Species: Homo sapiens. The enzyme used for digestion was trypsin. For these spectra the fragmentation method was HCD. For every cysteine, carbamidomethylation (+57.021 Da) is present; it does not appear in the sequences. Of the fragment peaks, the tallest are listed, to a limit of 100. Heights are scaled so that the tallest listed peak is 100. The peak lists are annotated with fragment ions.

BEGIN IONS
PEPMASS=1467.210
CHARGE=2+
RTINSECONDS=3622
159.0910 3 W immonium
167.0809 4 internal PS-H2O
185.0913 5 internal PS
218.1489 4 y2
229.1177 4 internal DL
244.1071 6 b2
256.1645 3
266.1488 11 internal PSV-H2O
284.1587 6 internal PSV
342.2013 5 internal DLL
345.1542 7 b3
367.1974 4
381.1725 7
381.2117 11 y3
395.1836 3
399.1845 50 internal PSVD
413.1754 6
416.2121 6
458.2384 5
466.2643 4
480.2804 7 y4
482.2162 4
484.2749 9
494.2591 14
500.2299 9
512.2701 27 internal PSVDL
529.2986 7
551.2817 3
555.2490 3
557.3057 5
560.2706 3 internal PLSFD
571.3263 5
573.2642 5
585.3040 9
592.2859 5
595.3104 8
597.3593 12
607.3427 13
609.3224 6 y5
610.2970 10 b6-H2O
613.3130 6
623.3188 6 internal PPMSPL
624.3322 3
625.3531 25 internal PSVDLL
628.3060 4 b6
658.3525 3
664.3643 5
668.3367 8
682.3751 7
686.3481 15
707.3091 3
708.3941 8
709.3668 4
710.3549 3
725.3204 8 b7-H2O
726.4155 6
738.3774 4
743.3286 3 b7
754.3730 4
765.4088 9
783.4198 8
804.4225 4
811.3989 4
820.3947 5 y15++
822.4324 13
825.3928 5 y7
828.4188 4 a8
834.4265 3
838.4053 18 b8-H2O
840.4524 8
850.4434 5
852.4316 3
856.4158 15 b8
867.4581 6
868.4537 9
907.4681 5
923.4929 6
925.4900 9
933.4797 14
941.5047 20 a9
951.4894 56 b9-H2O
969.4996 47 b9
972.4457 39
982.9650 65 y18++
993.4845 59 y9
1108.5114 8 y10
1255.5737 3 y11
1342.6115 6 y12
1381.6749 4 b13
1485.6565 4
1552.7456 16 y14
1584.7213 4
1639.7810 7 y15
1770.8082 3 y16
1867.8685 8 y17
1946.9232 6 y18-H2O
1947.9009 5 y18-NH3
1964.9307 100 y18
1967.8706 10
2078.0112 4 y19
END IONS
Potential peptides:
1. GWTPSVDLLPPMSPLSFDPASEEVYAK | 0.99
Share of listed intensity explained: 64%
Source protein: HAUS augmin-like complex subunit 6 (HAUS6, Q7Z4H7)
Protein positions: 394-420
Observed mass: 2932.405 Da
Order not fixed by the main ion series: G1-W2, P4-V6, P14-L15, P19-A20, S21-E22, A26-K27